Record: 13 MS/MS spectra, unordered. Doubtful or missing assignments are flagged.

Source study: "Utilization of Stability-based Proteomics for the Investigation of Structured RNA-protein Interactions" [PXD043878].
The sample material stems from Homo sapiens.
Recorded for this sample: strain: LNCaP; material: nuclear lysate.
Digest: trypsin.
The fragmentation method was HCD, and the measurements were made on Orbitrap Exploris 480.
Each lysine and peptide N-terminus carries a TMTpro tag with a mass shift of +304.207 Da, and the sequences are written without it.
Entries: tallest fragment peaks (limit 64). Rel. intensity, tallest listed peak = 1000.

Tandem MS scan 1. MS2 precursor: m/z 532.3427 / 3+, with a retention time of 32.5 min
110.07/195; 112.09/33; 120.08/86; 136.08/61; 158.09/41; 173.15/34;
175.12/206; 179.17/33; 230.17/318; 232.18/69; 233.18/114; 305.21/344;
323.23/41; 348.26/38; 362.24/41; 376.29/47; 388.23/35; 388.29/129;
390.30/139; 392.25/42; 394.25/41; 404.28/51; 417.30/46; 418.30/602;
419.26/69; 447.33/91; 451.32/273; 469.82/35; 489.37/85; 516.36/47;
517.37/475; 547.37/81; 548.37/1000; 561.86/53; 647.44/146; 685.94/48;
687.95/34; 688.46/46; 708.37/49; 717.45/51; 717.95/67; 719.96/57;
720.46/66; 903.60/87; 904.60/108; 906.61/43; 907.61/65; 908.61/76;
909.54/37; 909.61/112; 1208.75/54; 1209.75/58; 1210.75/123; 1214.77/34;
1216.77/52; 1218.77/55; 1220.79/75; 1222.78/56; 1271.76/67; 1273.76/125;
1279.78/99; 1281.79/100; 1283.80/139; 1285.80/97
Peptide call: VLALEHLLARR [very low, 15%]; alternatively GLKSQLIAR picked at isotope +1 [very low, 15%]
More than one peptide fits the precursor and some of the fragments.
Neutral mass: 1594.006 Da
Fragment ions, taking the likeliest candidate: 517.37 is b2, 305.21 is intact tag, 175.12 is y1, 110.07 is imm(H), 489.37 is a2, 404.28 is b1, 376.29 is a1, 158.09 is y1-17, 112.09 is imm(R-17)

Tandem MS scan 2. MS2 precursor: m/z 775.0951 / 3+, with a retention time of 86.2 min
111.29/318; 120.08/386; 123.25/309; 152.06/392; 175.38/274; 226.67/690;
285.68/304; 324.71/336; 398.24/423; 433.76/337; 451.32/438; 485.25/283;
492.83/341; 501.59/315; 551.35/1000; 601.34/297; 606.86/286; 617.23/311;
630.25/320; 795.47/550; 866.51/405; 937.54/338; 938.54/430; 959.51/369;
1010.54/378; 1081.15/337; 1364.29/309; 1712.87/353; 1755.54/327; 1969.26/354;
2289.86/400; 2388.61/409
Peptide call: FVPFAAVAAANCINIPLMR picked at isotope +1 [low, 55%]; alternatively FVPFAAVAAAN(deam)CINIPLMR [very low, 30%]
The 1 Da shift has two readings: isotope or deamidation.
Neutral mass: 2322.263 Da (M+1 peak)
Fragment ions, taking the likeliest candidate: 551.35 is b2, 795.47 is b4, 938.54 is b6 isotope, 866.51 is b5, 120.08 is imm(F), 959.51 is y8, 937.54 is b6

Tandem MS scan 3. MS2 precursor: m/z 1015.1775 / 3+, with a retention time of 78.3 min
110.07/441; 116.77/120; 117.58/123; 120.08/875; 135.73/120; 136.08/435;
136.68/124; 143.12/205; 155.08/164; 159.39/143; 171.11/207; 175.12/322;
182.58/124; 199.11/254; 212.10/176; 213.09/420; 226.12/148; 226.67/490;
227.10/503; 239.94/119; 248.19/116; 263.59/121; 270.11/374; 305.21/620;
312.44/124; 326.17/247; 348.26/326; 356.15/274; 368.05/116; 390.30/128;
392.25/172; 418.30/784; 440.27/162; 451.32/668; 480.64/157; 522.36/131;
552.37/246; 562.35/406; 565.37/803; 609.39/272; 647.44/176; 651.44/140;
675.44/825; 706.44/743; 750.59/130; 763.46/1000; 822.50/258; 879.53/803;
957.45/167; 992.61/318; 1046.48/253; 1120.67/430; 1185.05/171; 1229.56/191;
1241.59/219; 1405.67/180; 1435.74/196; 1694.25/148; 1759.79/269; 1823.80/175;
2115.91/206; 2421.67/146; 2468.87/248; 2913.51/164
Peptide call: SLGLFGLQVPEEYGGLGFSNTM(ox)YSR picked at isotope +1 [high, 90%]
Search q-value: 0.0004 | Neutral mass: 3042.511 Da (M+1 peak)
Fragment ions: 120.08 is imm(F), 675.44 is b4, 879.53 is b6, 305.21 is intact tag, 136.08 is imm(Y), 1120.67 is b8, 562.35 is b3, 175.12 is y1, 992.61 is b7, 356.15 is PEE internal, 1759.79 is y16-64, 822.50 is b5, 326.17 is VPE internal, 1241.59 is y12-64, 647.44 is a4, 1823.80 is y16, 392.25 is b1, 957.45 is y8-64

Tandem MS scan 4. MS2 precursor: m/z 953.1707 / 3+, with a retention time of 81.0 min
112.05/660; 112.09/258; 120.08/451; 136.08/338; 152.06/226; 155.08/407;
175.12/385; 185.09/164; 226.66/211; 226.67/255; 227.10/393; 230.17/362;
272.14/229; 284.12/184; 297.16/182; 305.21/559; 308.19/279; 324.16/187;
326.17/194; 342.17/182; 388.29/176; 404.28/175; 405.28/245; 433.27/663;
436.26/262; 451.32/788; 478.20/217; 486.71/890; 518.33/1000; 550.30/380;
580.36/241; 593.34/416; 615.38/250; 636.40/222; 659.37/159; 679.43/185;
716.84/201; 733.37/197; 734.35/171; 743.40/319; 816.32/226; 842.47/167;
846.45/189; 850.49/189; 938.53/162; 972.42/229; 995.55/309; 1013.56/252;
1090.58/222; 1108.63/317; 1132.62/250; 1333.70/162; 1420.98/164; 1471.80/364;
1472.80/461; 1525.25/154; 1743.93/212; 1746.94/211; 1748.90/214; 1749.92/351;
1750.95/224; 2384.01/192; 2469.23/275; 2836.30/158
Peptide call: VGGPPPEGLPGFNSGVMLLNLEAMR picked at isotope +1 [high, 85%]; alternatively VGGPPPEGLPGFN(deam)SGVMLLNLEAMR [very low, 5%]
The 1 Da shift has two readings: isotope or deamidation.
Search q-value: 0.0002 | Neutral mass: 2856.490 Da (M+1 peak)
Fragment ions, taking the likeliest candidate: 518.33 is b3, 305.21 is intact tag, 120.08 is imm(F), 175.12 is y1, 1749.92 is b16-17, 1108.63 is b9, 995.55 is b8, 112.09 is imm(R-17), 615.38 is b4, 1090.58 is y9, 1748.90 is y16, 733.37 is y6, 846.45 is y7, 324.16 is PPE internal, 284.12 is PEG internal, 404.28 is b1, 1333.70 is y12, 938.53 is b7

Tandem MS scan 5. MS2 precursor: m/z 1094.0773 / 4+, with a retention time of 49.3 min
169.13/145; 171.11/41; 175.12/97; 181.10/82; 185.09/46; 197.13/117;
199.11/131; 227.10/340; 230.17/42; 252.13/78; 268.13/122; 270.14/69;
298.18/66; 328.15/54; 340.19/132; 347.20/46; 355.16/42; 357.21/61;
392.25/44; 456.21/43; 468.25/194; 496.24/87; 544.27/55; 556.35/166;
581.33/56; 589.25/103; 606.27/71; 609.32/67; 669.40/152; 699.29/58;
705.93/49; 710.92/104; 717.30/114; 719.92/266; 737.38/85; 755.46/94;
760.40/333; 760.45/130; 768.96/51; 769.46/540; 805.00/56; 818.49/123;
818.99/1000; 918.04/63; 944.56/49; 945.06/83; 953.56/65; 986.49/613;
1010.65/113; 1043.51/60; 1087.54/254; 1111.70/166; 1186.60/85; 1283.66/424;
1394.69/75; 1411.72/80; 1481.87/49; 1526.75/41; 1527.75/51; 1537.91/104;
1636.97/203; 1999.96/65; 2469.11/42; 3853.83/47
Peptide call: SSVKTPETVVPTAPELQPSTSTDQPVTPEPTSQATR picked at isotope +1 [high, 90%]; alternatively SSVKTPETVVPTAPELQ(deam)PSTSTDQPVTPEPTSQATR [very low, 10%]
The 1 Da shift has two readings: isotope or deamidation.
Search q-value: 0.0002 | Neutral mass: 4372.280 Da (M+1 peak)
Fragment ions, taking the likeliest candidate: 818.99 is b10(2+), 986.49 is y9, 769.46 is b9(2+), 1283.66 is y12, 227.10 is PE internal, 760.40 is y7, 719.92 is b8(2+), 1087.54 is y10, 1636.97 is b10, 468.25 is PELQ internal, 556.35 is b5(2+), 1111.70 is b5, 669.40 is b7(2+), 169.13 is VP-28 internal, 340.19 is PEL internal, 199.11 is TP internal, 760.45 is b9-18(2+), 197.13 is VP internal, 1010.65 is b4, 1537.91 is b9, 710.92 is b8-18(2+), 589.25 is PSTSTD internal, 175.12 is y1, 496.24 is PTAPE internal, 1186.60 is y11, 945.06 is b13-18(2+) isotope, 181.10 is TP-18 internal, 1411.72 is y13, 252.13 is PTA-18 internal, 1394.69 is y13-17, 270.14 is PTA internal, 609.32 is PTAPEL internal, 298.18 is VPT internal, 953.56 is b13(2+), 1999.96 is y19, 918.04 is b12(2+), 544.27 is y10(2+), 328.15 is TPE internal, 1527.75 is y14 isotope, 944.56 is b13-18(2+), 185.09 is PS internal, 347.20 is y3, 392.25 is b1, 1526.75 is y14, 171.11 is TP-28 internal

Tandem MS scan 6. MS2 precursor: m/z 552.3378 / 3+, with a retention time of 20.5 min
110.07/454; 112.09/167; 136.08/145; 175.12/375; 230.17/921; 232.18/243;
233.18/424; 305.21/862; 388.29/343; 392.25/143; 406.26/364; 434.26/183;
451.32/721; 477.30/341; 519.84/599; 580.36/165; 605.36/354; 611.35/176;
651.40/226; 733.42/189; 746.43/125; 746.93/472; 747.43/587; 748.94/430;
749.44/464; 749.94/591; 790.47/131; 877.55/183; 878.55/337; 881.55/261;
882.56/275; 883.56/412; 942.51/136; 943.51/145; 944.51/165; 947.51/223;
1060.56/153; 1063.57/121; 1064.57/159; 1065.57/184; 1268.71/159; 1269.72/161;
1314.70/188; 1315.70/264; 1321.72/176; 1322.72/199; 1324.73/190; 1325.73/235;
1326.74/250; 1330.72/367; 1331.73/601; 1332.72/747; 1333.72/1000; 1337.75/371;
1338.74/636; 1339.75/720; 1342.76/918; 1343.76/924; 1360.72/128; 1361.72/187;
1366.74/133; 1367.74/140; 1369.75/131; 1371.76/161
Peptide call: TAQQLRAEK picked at isotope +2 [high, 90%]
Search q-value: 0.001 | Neutral mass: 1653.992 Da (M+2 peak)
Fragment ions: 305.21 is intact tag, 451.32 is y1, 406.26 is b1, 605.36 is b3, 477.30 is b2, 651.40 is y3, 733.42 is b4, 112.09 is imm(R-17), 580.36 is y2, 790.47 is y4-17

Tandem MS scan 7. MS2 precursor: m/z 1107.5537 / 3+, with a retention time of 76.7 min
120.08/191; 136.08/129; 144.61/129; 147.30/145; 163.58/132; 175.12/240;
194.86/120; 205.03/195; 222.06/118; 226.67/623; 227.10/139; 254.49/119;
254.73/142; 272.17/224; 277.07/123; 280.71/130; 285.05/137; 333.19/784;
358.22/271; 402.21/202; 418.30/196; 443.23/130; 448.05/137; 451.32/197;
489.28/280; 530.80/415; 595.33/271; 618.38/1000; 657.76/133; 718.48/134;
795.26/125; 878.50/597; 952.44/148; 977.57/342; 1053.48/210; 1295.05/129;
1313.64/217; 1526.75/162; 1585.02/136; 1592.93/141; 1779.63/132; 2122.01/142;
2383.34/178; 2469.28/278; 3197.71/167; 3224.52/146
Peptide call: ALEPYVTEMAQGTVGGVFITTAGSTSN(deam)GTR [high, 85%]
Precursor mass error: -5.2 ppm | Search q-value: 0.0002 | Neutral mass: 3319.639 Da
Fragment ions: 618.38 is b3, 333.19 is y3, 878.50 is b5, 977.57 is b6, 175.12 is y1, 1313.64 is y13, 1053.48 is y11, 120.08 is imm(F), 1526.75 is y16, 952.44 is y10, 136.08 is imm(Y)

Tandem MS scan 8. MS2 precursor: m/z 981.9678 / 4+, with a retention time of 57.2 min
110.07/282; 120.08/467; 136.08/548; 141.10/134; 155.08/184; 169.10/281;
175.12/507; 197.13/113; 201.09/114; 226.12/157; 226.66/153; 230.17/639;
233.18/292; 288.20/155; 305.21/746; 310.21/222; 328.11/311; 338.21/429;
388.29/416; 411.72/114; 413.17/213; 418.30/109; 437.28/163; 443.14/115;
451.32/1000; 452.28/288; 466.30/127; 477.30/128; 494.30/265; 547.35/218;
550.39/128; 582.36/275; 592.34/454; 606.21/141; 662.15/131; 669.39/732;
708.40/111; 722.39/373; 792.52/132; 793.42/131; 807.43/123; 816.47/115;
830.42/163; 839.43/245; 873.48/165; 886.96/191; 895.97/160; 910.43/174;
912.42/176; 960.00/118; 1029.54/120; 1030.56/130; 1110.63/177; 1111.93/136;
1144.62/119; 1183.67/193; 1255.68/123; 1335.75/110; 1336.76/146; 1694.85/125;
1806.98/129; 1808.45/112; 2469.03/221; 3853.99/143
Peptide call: MEKGEPYM(ox)SIQPAEDPDDYDDGFSMK picked at isotope +1 [high, 90%]
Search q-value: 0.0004 | Neutral mass: 3923.842 Da (M+1 peak)
Fragment ions: 451.32 is y1, 305.21 is intact tag, 669.39 is y3, 136.08 is imm(Y), 120.08 is imm(F), 592.34 is b5(2+), 722.39 is b7(2+), 328.11 is DPD internal, 582.36 is y2, 839.43 is b9(2+), 413.17 is PAED internal, 1183.67 is b5, 886.96 is b10-18(2+), 873.48 is y5, 830.42 is b9-18(2+), 895.97 is b10(2+), 606.21 is PDDYD internal, 960.00 is b11(2+), 816.47 is y4, 443.14 is DPDD internal

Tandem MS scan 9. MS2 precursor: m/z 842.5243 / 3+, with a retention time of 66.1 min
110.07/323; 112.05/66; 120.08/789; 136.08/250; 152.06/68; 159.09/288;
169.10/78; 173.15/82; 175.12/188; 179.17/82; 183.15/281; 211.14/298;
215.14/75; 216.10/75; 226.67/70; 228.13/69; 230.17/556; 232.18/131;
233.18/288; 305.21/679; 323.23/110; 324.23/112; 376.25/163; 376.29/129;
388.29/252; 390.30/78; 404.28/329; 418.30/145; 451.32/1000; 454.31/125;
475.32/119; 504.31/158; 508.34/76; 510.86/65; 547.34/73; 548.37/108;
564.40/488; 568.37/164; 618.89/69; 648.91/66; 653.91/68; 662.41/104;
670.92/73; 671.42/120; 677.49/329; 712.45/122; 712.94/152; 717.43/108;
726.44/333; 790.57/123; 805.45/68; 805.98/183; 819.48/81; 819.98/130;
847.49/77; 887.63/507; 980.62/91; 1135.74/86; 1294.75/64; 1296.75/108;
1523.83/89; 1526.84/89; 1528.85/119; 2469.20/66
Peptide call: VAKLDTSQWPLLLK picked at isotope +1 [high, 90%]
Neutral mass: 2524.551 Da (M+1 peak)
Fragment ions: 451.32 is y1, 305.21 is intact tag, 887.63 is y5, 564.40 is y2, 726.44 is b8(2+), 404.28 is b1, 677.49 is y3, 159.09 is imm(W), 568.37 is b5(2+), 819.98 is b9(2+) isotope, 376.29 is a1, 454.31 is b3(2+), 790.57 is y4, 475.32 is b2, 324.23 is PLL internal, 717.43 is b8-18(2+), 662.41 is b7(2+), 1135.74 is b5, 819.48 is b9(2+), 618.89 is b6(2+), 510.86 is b4(2+)

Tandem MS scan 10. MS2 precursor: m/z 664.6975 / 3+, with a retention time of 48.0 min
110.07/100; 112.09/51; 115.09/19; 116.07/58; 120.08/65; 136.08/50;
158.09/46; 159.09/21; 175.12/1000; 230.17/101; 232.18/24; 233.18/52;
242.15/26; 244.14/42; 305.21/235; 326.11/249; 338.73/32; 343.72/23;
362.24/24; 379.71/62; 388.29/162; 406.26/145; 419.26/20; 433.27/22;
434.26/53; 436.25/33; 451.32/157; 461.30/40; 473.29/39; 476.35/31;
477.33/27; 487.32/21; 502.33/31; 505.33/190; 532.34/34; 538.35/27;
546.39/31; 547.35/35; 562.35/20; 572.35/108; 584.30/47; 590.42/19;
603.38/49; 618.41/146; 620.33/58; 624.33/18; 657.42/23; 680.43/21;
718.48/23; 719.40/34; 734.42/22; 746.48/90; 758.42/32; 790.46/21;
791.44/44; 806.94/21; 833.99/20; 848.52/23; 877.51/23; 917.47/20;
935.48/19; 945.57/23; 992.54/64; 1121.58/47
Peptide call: TVLQMDELKC(triox)R [high, 90%]
Precursor mass error: +1.5 ppm | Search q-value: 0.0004 | Neutral mass: 1991.071 Da
Fragment ions: 175.12 is y1, 326.11 is y2, 305.21 is intact tag, 505.33 is b2, 618.41 is b3, 406.26 is b1, 746.48 is b4, 992.54 is b6, 379.71 is y3(2+), 112.09 is imm(R-17), 584.30 is KC(triox) internal, 1121.58 is b7, 158.09 is y1-17, 436.25 is y4(2+), 758.42 is y3, 546.39 is LK internal, 477.33 is a2, 242.15 is LQ internal, 877.51 is b5, 718.48 is a4, 790.46 is DELK internal, 487.32 is b2-18, 833.99 is b9(2+), 590.42 is a3

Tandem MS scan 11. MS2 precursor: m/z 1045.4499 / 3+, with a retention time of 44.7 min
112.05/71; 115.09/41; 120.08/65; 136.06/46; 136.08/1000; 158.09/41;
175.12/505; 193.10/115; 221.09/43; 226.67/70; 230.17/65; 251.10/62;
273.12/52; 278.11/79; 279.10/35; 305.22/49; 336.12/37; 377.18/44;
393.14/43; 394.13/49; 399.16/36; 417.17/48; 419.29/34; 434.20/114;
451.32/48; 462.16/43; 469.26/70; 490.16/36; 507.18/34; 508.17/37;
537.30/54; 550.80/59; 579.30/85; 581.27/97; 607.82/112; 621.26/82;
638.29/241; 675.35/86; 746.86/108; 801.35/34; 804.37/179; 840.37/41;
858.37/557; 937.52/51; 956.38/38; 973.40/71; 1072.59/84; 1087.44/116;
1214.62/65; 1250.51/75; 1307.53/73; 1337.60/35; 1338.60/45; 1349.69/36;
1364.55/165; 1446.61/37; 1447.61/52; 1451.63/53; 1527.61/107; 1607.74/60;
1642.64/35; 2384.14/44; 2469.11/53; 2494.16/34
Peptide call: R(me)GAYGGGYGGYDDYGGYNDGYGFGSDR [moderate, 80%]
Neutral mass: 3133.328 Da
Fragment ions: 136.08 is imm(Y), 858.37 is y8, 175.12 is y1, 638.29 is y6, 804.37 is b13(2+), 1364.55 is y13, 1087.44 is y10, 193.10 is YG-28 internal, 434.20 is y4, 607.82 is b10(2+), 746.86 is b12(2+), 1527.61 is y14, 581.27 is y5, 579.30 is b9(2+), 621.26 is y6-17, 278.11 is YN internal, 1250.51 is y11, 1307.53 is y12, 973.40 is y9, 469.26 is b7(2+), 120.08 is imm(F), 1214.62 is b10, 251.10 is YD-28 internal, 1607.74 is b13, 550.80 is b8(2+), 273.12 is y2-17, 937.52 is b7, 305.22 is intact tag, 394.13 is YDD internal, 417.17 is y4-17, 377.18 is y3, 393.14 is YND internal, 221.09 is YG internal, 840.37 is y8-18, 158.09 is y1-17, 956.38 is y9-17, 336.12 is GYD internal, 1642.64 is y15, 279.10 is YD internal, 801.35 is y7

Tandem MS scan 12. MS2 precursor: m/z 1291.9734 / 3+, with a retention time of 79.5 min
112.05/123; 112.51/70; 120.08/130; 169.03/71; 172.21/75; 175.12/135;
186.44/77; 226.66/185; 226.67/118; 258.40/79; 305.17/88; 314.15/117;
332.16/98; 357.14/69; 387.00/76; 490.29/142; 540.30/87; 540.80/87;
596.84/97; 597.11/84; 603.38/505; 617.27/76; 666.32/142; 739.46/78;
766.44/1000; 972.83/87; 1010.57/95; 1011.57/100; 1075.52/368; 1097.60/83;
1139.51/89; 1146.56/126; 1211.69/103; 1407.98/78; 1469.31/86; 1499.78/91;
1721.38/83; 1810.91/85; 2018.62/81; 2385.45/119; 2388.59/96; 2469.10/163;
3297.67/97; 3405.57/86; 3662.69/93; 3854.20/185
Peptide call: GQLYPFSLSSDVQVATFTLTNSAPM(ox)TQSFQER picked at isotope +3 [low, 55%]; alternatively GQLYPFSLSSDVQVATFTLTN(deam)SAPM(ox)TQSFQER picked at isotope +2 [very low, 20%]; alternatively GQLYPFSLSSDVQ(deam)VATFTLTNSAPM(ox)TQSFQER picked at isotope +2 [very low, 10%]
The 1 Da shift has two readings: isotope or deamidation.
Neutral mass: 3872.898 Da (M+3 peak)
Fragment ions, taking the likeliest candidate: 766.44 is b4, 603.38 is b3, 1075.52 is y9-64, 666.32 is y5, 490.29 is b2, 175.12 is y1, 120.08 is imm(F), 1146.56 is y10-64, 314.15 is PFS-18 internal, 1011.57 is b6 isotope, 332.16 is PFS internal, 1010.57 is b6, 1499.78 is b11, 1139.51 is y9, 1097.60 is b7

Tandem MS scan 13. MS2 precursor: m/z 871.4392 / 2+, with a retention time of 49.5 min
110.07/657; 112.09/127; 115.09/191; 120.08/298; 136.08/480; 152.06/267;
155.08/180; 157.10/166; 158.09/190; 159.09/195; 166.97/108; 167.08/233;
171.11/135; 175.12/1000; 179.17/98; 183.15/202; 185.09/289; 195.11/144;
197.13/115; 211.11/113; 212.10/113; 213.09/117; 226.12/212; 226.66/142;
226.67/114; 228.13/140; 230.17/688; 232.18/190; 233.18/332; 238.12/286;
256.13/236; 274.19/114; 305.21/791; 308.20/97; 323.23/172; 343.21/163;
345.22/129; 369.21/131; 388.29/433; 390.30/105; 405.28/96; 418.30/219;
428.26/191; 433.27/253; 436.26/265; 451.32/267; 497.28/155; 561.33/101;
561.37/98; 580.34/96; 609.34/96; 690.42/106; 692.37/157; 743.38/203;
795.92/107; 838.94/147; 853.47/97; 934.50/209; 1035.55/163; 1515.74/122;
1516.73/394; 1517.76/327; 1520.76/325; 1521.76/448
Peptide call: QQMLEWEM(ox)AVR picked at isotope +1 [high, 95%]
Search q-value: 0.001 | Neutral mass: 1740.864 Da (M+1 peak)
Fragment ions: 175.12 is y1, 305.21 is intact tag, 433.27 is b1, 934.50 is b5, 743.38 is y6-64, 159.09 is imm(W), 428.26 is y4-64, 158.09 is y1-17, 692.37 is b3, 838.94 is precursor-64(2+), 345.22 is y3, 112.09 is imm(R-17), 274.19 is y2, 561.33 is b2, 405.28 is a1